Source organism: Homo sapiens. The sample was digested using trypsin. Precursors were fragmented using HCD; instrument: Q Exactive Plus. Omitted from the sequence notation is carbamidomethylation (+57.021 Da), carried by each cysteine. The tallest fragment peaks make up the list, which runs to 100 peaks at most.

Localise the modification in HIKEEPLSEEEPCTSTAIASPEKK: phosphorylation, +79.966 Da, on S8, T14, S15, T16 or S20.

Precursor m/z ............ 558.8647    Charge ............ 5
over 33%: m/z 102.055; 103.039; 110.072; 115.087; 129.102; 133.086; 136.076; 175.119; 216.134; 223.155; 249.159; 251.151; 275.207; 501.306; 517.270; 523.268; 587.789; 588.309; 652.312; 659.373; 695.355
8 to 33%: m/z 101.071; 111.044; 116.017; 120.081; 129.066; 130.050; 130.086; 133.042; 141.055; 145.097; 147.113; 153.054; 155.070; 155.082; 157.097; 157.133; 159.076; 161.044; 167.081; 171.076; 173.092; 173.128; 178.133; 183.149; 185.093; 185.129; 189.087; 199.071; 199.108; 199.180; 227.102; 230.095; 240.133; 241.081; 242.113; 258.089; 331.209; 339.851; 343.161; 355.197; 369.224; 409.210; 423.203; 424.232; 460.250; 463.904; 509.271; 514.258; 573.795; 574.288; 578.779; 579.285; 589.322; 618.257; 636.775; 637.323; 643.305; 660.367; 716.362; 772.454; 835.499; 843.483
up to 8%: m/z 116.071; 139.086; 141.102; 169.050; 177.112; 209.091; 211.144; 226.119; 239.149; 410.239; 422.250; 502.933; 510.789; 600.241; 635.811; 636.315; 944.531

Modification at S8 explains y13+++ at 463.904, b10++ at 636.775 and y13++ at 695.355; modification at T14 does not. Ion evidence (y13+++ at 463.904, b10++ at 636.775 and y13++ at 695.355) fits S8, not S15. The site that agrees with y13+++ at 463.904, b10++ at 636.775 and y13++ at 695.355 is S8 and not T16. Site: S8. Peptide: HIKEEPLS[+79.9663]EEEPCTSTAIASPEKK.

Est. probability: 99%
Peak identities:
m/z 102.055: immonium E
m/z 110.072: immonium H
m/z 129.102: y1-H2O
m/z 130.086: y1-NH3
m/z 133.042: immonium C(cam)
m/z 147.113: y1
m/z 223.155: a2
m/z 251.151: b2
m/z 275.207: y2
m/z 355.197: internal PEK
m/z 422.250: y8++
m/z 424.232: b7++
m/z 463.904: y13+++
m/z 501.306: y4
m/z 523.268: b9-H3PO4++
m/z 587.789: b10-H3PO4++
m/z 618.257: internal PCTSTA
m/z 636.775: b10++
m/z 637.323: b5
m/z 652.312: b11-H3PO4++
m/z 659.373: y6
m/z 695.355: y13++
m/z 716.362: b6-H2O
m/z 772.454: y7
m/z 843.483: y8
m/z 944.531: y9